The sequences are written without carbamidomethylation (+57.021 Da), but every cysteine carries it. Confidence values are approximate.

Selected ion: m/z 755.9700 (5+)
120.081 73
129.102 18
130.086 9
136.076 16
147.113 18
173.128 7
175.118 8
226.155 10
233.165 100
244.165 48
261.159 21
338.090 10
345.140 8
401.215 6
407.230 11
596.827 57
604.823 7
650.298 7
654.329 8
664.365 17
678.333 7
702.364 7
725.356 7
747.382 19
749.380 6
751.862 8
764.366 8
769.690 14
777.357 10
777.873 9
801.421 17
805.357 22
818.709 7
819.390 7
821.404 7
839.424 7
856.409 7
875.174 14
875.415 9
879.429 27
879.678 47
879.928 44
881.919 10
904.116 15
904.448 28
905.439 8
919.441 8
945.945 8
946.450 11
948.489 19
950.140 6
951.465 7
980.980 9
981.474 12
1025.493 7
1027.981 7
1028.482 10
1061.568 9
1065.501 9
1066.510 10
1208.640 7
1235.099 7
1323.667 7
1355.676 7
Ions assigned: y1 at 147.113 | y2 at 244.165 | y3 at 407.230 | y6 at 664.365 | y7 at 801.421 | y7++ at 401.215 | y8 at 948.489 | y9 at 1061.568 | y10 at 1208.640 | y10++ at 604.823 | y11 at 1323.667 | y17++ at 980.980 | y17+++ at 654.329 | y24++ at 1355.676 | y24+++ at 904.116 | b2 at 261.159 | b9 at 1065.501 | b15++ at 839.424 | b17++ at 951.465 | b23+++ at 856.409 | b24+++ at 905.439 | y1-H2O at 129.102 | y1-NH3 at 130.086 | y2-H2O at 226.155 | b12-NH3++ at 678.333 | a2 at 233.165 | internal-SEQ at 345.140 | immonium F at 120.081 | immonium Y at 136.076 | y24+++ isotope at 904.448 | y17++ isotope at 981.474 | b9 isotope at 1066.510
Candidates, best first:
1. FISEQVSHHPPISAFHSEGLNHDFLFHGSIYPK at M+1 | 0.60
2. FISEQVSHHPPISAFHSEGLN(+0.98)HDFLFHGSIYPK | 0.30
The extra dalton could be deamidation or an isotope peak.
Precursor neutral mass: 3774.814 Da (M+1 peak)

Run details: The specimen is from Homo sapiens. The proteins underwent trypsin digestion. Acquired with HCD fragmentation.